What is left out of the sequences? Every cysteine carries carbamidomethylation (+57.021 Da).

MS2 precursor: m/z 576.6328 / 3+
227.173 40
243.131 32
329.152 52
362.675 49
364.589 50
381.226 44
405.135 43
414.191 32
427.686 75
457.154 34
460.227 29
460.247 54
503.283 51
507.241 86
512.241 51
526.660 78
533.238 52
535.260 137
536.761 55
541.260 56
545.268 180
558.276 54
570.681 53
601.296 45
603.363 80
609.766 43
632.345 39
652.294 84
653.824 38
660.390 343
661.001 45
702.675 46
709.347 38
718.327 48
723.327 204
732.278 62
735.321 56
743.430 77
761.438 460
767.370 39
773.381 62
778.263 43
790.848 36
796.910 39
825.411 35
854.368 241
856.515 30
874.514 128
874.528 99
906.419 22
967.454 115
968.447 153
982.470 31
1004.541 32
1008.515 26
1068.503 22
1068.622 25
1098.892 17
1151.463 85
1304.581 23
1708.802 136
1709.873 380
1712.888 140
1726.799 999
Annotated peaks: 603.363 y4 | 660.390 y5 | 761.438 y6 | 381.226 y6++ | 874.528 y7 | 503.283 y8++ | 652.294 b6 | 723.327 b7 | 854.368 b8 | 427.686 b8++ | 967.454 b9 | 1068.503 b10 | 743.430 y6-H2O | 856.515 y7-H2O
Putative peptide: KDYTSGAMLTGELK[hydroxyisobutyryl]K (0.25); KDYTSGAMLTGELKK[hydroxyisobutyryl] (0.15)
Too few site-determining ions to place the modification firmly.
Precursor neutral mass: 1726.877 Da

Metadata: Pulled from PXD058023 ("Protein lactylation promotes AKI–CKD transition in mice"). The sample originates from Mus musculus. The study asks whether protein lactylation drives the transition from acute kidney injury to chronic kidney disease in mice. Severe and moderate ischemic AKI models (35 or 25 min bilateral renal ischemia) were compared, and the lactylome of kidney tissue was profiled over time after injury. The sample: material: kidney. Protease for the digest: trypsin. Acquired on timsTOF Pro. Processing: isotope clusters collapsed and converted to charge 1; other peaks left as measured.